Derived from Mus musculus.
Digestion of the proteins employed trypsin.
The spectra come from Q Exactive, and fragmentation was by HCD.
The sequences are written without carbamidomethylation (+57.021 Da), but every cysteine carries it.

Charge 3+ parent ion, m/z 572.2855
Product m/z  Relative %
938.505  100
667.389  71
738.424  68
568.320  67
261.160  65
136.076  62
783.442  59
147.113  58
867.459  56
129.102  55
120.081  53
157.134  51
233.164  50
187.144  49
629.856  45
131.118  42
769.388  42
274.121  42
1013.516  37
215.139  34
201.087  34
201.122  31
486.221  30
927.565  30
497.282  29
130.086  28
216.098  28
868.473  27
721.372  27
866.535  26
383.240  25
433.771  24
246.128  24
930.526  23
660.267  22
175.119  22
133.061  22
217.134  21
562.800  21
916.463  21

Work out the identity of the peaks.
147.113  y(1) +K
383.240  y(3) +HV
497.282  y(4) +N
568.320  y(5) +A
667.389  y(6) +V
738.424  y(7) +A
867.459  y(8) +E
938.505  y(9) +A
721.372  y(14)^2+
274.121  b(2) +IC
129.102  y(1)-18
130.086  y(1)-17
660.267  b(6)-18
246.128  a(2)

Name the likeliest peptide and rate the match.
1. ICSSETVAEAVANHVK (99%)

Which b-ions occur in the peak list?
b2.

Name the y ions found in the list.
y1, y3, y4, y5, y6, y7, y8, y9 and y14.